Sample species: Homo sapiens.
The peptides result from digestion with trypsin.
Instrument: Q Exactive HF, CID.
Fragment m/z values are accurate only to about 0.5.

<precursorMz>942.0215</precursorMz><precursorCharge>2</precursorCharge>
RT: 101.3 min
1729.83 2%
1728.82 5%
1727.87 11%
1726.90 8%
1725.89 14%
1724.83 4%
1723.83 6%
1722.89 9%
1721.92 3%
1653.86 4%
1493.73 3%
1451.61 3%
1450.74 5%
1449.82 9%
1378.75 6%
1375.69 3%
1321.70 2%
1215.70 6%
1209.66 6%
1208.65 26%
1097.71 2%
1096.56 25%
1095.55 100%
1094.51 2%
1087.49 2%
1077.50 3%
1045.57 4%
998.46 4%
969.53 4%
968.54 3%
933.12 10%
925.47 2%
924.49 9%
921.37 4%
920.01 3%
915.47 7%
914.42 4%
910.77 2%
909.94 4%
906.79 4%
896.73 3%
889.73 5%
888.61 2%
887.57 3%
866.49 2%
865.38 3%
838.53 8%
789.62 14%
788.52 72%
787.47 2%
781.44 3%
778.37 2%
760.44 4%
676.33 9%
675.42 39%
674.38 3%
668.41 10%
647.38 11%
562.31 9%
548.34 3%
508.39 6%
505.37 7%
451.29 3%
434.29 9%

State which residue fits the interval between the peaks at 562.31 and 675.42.
Taking the difference yields 113.11, in agreement with leucine or isoleucine (L/I), residue mass 113.08.

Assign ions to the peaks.
451.29 (y1), 508.39 (y2), 668.41 (y3), 781.44 (y4), 838.53 (y5), 998.46 (y6), 1095.55 (y7), 548.34 (y7++), 1208.65 (y8), 1321.70 (y9), 1378.75 (y10), 1449.82 (y11), 434.29 (b1), 505.37 (b2), 562.31 (b3), 675.42 (b4), 788.52 (b5), 1045.57 (b7), 1215.70 (b9), 1375.69 (b10), 647.38 (a4), 760.44 (a5), 933.12 (precursor-H2O++), 676.33 (b4 M+1), 789.62 (b5 M+1), 1096.56 (y7 M+1), 1209.66 (y8 M+1), 1450.74 (y11 M+1)

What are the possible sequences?
[TMTpro]-EAGILPC[Carbamidomethyl]GLC[Carbamidomethyl]GK[TMTpro]
How sure: 99%

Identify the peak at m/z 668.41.
Peak m/z 668.41 -> y3: the last 3 residues (CGK), charge 1+.

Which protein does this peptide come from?
POZ-, AT hook-, and zinc finger-containing protein 1 (PATZ1, Q9HBE1), residues 288 to 299.

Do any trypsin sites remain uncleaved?
No, none.